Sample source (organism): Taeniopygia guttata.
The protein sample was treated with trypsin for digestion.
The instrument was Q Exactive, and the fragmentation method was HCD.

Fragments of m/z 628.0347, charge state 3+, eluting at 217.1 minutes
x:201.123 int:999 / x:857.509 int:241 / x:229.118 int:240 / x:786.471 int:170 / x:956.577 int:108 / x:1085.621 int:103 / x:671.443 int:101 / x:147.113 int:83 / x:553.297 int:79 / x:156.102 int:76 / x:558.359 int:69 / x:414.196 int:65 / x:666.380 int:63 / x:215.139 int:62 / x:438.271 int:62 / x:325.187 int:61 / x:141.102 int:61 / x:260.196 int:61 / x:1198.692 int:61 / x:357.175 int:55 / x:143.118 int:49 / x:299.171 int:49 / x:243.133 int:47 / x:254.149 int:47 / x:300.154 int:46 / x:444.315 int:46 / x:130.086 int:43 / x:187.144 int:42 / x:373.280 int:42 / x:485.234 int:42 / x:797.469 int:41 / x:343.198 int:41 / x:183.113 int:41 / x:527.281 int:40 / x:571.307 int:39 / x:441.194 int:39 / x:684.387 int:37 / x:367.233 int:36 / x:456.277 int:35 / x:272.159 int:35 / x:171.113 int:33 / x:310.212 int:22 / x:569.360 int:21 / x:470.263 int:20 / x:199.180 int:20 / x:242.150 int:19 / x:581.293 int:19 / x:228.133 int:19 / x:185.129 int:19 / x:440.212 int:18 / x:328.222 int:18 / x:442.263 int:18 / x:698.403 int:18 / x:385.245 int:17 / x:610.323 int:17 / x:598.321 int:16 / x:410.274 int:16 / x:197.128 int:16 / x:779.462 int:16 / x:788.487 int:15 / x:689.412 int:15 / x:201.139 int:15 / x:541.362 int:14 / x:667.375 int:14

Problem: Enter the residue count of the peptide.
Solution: The peptide is 18 residues long.

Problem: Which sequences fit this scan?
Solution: DIAGLTLLEVADLNALLK (99%)

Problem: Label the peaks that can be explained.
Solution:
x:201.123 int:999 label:a2 / x:857.509 int:241 label:y8 / x:229.118 int:240 label:b2 / x:786.471 int:170 label:y7 / x:956.577 int:108 label:y9 / x:1085.621 int:103 label:y10 / x:671.443 int:101 label:y6 / x:147.113 int:83 label:y1 / x:553.297 int:79 label:b6-H2O / x:156.102 int:76 label:? / x:558.359 int:69 label:y5 / x:414.196 int:65 label:ADLN internal / x:666.380 int:63 label:b7-H2O / x:215.139 int:62 label:LT internal / x:438.271 int:62 label:? / x:325.187 int:61 label:? / x:141.102 int:61 label:? / x:260.196 int:61 label:y2 / x:1198.692 int:61 label:y11 / x:357.175 int:55 label:b4 / x:143.118 int:49 label:GL-CO internal / x:299.171 int:49 label:LNA internal / x:243.133 int:47 label:LE internal / x:254.149 int:47 label:? / x:300.154 int:46 label:b3 / x:444.315 int:46 label:y4 / x:130.086 int:43 label:y1-NH3 / x:187.144 int:42 label:y3^2 / x:373.280 int:42 label:y3 / x:485.234 int:42 label:? / x:797.469 int:41 label:b8 / x:343.198 int:41 label:AGLT internal / x:183.113 int:41 label:? / x:527.281 int:40 label:? / x:571.307 int:39 label:b6 / x:441.194 int:39 label:? / x:684.387 int:37 label:b7 / x:367.233 int:36 label:? / x:456.277 int:35 label:? / x:272.159 int:35 label:a3 / x:171.113 int:33 label:GL internal / x:310.212 int:22 label:LTL-H2O internal / x:569.360 int:21 label:? / x:470.263 int:20 label:b5 / x:199.180 int:20 label:? / x:242.150 int:19 label:IAG internal / x:581.293 int:19 label:? / x:228.133 int:19 label:LN internal / x:185.129 int:19 label:IA internal / x:440.212 int:18 label:? / x:328.222 int:18 label:LTL internal / x:442.263 int:18 label:a5 / x:698.403 int:18 label:y13-NH3^2 / x:385.245 int:17 label:GLTL internal / x:610.323 int:17 label:? / x:598.321 int:16 label:? / x:410.274 int:16 label:? / x:197.128 int:16 label:LT-H2O internal / x:779.462 int:16 label:b8-H2O / x:788.487 int:15 label:? / x:689.412 int:15 label:? / x:201.139 int:15 label:? / x:541.362 int:14 label:? / x:667.375 int:14 label:?